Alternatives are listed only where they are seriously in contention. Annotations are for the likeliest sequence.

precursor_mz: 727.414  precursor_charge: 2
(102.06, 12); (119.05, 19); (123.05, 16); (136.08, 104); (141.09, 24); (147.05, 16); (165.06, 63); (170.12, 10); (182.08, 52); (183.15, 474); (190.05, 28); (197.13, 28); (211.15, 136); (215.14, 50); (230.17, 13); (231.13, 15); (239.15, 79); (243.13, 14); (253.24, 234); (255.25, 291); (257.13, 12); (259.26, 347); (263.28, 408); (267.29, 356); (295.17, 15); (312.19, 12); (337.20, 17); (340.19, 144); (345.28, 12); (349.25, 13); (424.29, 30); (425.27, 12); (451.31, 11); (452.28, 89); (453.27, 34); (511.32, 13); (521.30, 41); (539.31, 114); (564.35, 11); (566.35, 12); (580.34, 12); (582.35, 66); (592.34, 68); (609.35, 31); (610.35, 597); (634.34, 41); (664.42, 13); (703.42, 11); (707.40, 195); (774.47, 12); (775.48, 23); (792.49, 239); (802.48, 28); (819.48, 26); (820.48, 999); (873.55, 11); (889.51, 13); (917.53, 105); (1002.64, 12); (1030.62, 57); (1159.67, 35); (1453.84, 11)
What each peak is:
mz,ion
182.08,y1
295.17,y2
634.34,y5
452.28,b1
539.31,b2
610.35,b3
707.40,b4
820.48,b5
917.53,b6
1030.62,b7
1159.67,b8
521.30,b2-H2O
592.34,b3-H2O
802.48,b5-H2O
424.29,a1
511.32,a2
582.35,a3
792.49,a5
183.15,internal PL-CO
211.15,internal PL
215.14,internal LE-CO
243.13,internal LE
340.19,internal PLE
453.27,internal LPLE
102.06,imm E
136.08,imm Y
Candidate: (tmtpro)-FSAPLPLELY (99%)
Mods: a TMTpro tag on the N-terminus; Formula: C65[13C]7H109N11[15N]2O18; Calculated monoisotopic mass: 1452.8189 Da; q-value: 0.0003; Neutral mass: 1452.813 Da; Specificity: one end was not made by the enzyme; Order not fixed by the main ion series: none

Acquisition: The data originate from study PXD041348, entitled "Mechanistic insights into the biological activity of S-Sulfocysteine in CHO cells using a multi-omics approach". The biological source of the sample is Cricetulus griseus. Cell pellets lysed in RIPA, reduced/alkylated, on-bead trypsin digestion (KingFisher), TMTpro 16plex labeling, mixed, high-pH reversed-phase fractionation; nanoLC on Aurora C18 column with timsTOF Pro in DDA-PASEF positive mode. The sample: run type: fraction series; strain: CHO-K1 GS; material: cells; extract: tryptic peptides, high pH reversed-phase fraction; fraction: fraction 3. Enzymatic digestion was performed using trypsin. Which instrument? timsTOF Pro.